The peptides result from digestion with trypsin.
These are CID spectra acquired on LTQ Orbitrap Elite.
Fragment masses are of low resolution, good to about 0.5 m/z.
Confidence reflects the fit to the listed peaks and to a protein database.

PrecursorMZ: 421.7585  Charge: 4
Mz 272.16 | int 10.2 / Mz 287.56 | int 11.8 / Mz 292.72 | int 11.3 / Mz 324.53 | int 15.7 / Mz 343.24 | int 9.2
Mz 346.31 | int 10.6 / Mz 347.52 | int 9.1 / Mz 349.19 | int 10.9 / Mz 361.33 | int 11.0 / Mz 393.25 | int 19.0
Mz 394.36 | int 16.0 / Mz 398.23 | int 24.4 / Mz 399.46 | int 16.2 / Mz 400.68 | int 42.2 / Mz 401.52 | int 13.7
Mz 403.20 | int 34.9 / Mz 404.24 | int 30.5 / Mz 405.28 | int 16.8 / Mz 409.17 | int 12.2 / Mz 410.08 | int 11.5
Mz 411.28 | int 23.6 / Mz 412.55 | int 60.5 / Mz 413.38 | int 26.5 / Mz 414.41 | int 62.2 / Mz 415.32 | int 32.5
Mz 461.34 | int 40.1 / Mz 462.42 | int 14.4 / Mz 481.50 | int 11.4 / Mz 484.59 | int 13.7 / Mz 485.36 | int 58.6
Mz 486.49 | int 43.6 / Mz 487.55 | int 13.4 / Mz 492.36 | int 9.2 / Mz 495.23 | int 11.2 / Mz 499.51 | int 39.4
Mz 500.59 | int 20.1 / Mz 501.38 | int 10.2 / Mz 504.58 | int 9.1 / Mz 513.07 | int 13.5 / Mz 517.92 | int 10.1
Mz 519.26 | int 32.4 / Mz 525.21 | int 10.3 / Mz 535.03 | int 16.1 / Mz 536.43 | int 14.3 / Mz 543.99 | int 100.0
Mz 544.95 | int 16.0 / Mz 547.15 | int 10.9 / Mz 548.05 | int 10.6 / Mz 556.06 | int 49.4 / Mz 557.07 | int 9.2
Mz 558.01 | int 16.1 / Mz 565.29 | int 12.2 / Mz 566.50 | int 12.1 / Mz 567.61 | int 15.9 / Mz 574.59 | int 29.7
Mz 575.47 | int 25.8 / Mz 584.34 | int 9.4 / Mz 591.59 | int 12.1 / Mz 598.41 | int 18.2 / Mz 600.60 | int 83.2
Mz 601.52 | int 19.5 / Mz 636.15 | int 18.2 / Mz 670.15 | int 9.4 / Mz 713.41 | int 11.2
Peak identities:
y3 +KAK: 346.31
y4 +D: 461.34
y10^2: 543.99
y11^2 +L: 600.60
y11^3: 400.68
y12^2 +A: 636.15
b3 +RVS: 343.24
b4 +A: 414.41
b5 +A: 485.36
b6 +L: 598.41
b7 +D: 713.41
b10^2 +KVG: 499.51
b11^2 +L: 556.06
b13^2 +LD: 670.15
y4+i: 462.42
Assignment: RVSAALDKVGLLDKAK
Match confidence: very high
Calculated mass: 1683.0043 Da; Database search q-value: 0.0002